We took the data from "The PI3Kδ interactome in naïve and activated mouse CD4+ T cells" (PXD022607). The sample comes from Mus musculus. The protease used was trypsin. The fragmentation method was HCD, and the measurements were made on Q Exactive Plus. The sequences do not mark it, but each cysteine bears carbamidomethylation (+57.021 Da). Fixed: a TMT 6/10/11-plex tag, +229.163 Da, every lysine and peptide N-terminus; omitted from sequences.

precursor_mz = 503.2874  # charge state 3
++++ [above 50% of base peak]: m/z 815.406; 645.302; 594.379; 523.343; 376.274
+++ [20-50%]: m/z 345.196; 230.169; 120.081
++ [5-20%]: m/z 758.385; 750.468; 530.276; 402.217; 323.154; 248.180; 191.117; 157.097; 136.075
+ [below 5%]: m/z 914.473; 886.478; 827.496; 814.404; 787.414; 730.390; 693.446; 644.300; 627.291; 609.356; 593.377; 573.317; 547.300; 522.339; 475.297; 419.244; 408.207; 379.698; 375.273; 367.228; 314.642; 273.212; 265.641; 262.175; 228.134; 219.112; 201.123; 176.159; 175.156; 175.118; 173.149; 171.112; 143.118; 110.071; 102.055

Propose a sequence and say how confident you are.
N[+0.9840]GQDLGVAFK
Chance of being right: 0.99

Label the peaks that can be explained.
  645.302 b(4)
  815.406 b(6)
  376.274 y(1)
  523.343 y(2)
  594.379 y(3)
  230.169 cleaved tag
  345.196 b(1)
  120.081 F immonium
  758.385 b(5)
  191.117 internal-AF-CO
  530.276 b(3)
  750.468 y(5)
  402.217 b(2)
  157.097 internal-GV
  171.112 internal-LG
  787.414 a(6)
  143.118 internal-LG-CO
  367.228 y(5)-NH3++
  914.473 b(7)
  693.446 y(4)
  262.175 y(2)++
  219.112 internal-AF
  730.390 a(5)
  627.291 b(4)-H2O
  886.478 a(7)
  228.134 internal-GVA

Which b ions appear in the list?
b1, b2, b3, b4, b5, b6 and b7.

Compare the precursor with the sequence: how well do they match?
The theoretical m/z is 503.2889, which gives an error of -2.9 ppm.